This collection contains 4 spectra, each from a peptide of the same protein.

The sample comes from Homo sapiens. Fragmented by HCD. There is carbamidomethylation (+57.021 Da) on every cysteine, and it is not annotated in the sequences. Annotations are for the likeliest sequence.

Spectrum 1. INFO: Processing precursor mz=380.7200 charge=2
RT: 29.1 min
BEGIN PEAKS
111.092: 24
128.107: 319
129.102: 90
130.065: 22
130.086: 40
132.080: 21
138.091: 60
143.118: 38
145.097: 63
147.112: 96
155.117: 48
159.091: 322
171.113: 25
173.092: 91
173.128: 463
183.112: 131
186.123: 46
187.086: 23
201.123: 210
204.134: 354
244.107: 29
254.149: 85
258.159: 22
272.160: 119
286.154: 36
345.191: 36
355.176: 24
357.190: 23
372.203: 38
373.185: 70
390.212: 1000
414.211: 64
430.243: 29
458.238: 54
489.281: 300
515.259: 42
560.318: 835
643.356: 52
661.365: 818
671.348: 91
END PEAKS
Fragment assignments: 129.10 is y1-H2O; 130.09 is y1-NH3; 143.12 is int. AV-CO; 145.10 is int. TA-CO; 147.11 is y1; 159.09 is Imm-W; 171.11 is int. AV; 173.09 is int. TA; 173.13 is a2; 183.11 is b2-H2O; 186.12 is y2-H2O; 201.12 is b2; 204.13 is y2; 244.11 is int. WG; 254.15 is b3-H2O; 258.16 is int. VW-CO; 272.16 is b3; 286.15 is int. VW; 357.19 is int. AVW; 372.20 is parent-NH3 2+; 373.19 is y3-NH3; 390.21 is y3; 414.21 is int. AVWG; 458.24 is int. TAVW; 489.28 is y4; 560.32 is y5; 643.36 is y6-H2O; 661.37 is y6
Proposed peptide: VTAVWGK (very high)

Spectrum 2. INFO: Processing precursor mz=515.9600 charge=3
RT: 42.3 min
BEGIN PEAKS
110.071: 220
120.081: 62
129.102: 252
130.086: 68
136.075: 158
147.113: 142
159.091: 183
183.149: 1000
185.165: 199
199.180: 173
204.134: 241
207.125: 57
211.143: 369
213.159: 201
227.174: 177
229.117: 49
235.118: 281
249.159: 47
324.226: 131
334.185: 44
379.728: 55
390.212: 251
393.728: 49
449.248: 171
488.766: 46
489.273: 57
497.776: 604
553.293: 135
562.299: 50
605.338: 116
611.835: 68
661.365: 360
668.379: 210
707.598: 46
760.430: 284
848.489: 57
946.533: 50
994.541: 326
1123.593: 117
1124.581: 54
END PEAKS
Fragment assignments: 110.07 is Imm-H; 129.10 is y1-H2O; 130.09 is y1-NH3; 147.11 is y1; 159.09 is Imm-W; 183.15 is a2; 185.17 is int. IV-CO; 199.18 is int. II-CO; 204.13 is y2; 207.13 is int. PH-CO; 211.14 is b2; 213.16 is int. IV; 227.17 is int. II; 229.12 is int. VE; 235.12 is int. PH; 324.23 is b3; 334.19 is int. PHV; 390.21 is y3; 393.73 is b7 2+; 449.25 is y8 2+; 488.77 is y9-H2O 2+; 489.27 is y4; 497.78 is y9 2+; 553.29 is y10-H2O 2+; 562.30 is y10 2+; 605.34 is int. PHVTAV; 611.84 is y11 2+; 661.37 is y6; 668.38 is y12 2+; 760.43 is y7; 994.54 is y9; 1123.59 is y10
Proposed peptide: PIIVEPHVTAVWGK (high)

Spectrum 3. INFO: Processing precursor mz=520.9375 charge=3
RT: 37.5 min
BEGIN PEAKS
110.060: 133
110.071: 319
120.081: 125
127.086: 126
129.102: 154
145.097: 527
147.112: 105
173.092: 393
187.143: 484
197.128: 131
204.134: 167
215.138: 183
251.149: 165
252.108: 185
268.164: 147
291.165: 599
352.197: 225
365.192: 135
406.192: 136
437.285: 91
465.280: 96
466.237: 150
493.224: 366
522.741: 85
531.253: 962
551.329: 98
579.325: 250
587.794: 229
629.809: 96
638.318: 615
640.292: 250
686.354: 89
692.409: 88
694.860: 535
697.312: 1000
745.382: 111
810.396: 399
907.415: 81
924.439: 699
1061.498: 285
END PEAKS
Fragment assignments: 110.07 is Imm-H; 120.08 is Imm-F; 129.10 is y1-H2O; 145.10 is a2; 147.11 is y1; 173.09 is b2; 187.14 is int. TI-CO; 197.13 is int. TI-H2O; 204.13 is y2; 215.14 is int. TI; 251.15 is int. LH; 252.11 is int. HN; 268.16 is b3-H2O; 291.17 is y3; 352.20 is int. TLH; 365.19 is int. LHN; 406.19 is y4; 465.28 is int. ITLH; 466.24 is int. TLHN; 493.22 is y5; 522.74 is y10-NH3 2+; 531.25 is y10 2+; 587.79 is y11 2+; 629.81 is y12-NH3 2+; 638.32 is y12 2+; 640.29 is y6; 694.86 is y13 2+; 697.31 is y7; 745.38 is y14 2+; 810.40 is y8; 907.42 is y9-NH3; 924.44 is y9; 1061.50 is y10
Proposed peptide: ATITLHNIGFSDSGK (very high)

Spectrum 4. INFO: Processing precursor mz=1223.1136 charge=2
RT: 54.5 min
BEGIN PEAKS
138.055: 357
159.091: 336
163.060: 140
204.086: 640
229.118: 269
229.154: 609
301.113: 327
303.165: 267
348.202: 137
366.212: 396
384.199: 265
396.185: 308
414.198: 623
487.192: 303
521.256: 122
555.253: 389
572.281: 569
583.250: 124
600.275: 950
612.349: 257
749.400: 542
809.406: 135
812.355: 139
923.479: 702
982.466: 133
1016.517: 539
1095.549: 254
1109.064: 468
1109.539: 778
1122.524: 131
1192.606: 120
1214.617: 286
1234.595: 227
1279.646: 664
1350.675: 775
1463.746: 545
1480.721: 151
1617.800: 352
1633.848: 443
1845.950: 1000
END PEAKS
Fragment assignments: 159.09 is Imm-W; 229.12 is b2; 229.15 is y2; 301.11 is int. DGQ; 348.20 is y3-H2O; 366.21 is y3; 384.20 is int. HFV; 396.19 is b4-H2O; 414.20 is b4; 487.19 is int. DGQW; 572.28 is a5; 583.25 is b5-NH3; 600.28 is b5; 612.35 is y5; 749.40 is y6; 812.36 is b7; 923.48 is y17 2+; 982.47 is b9; 1016.52 is y18 2+; 1095.55 is b10; 1109.06 is y20 2+; 1192.61 is y10; 1214.62 is parent-NH3 2+; 1279.65 is y11; 1350.68 is y12; 1463.75 is y13; 1633.85 is y15; 1845.95 is y17
Proposed peptide: LDGQWPDGLLASDNTLHFVHPL (very high)

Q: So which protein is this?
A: Nectin-3 (NECTIN3, Q9NQS3).

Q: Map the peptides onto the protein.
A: PIIVEPHVTAVWGK (59-72), VTAVWGK (66-72), ATITLHNIGFSDSGK (131-145), LDGQWPDGLLASDNTLHFVHPL (307-328).

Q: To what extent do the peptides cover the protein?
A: 9% of the sequence (51 out of 549 residues).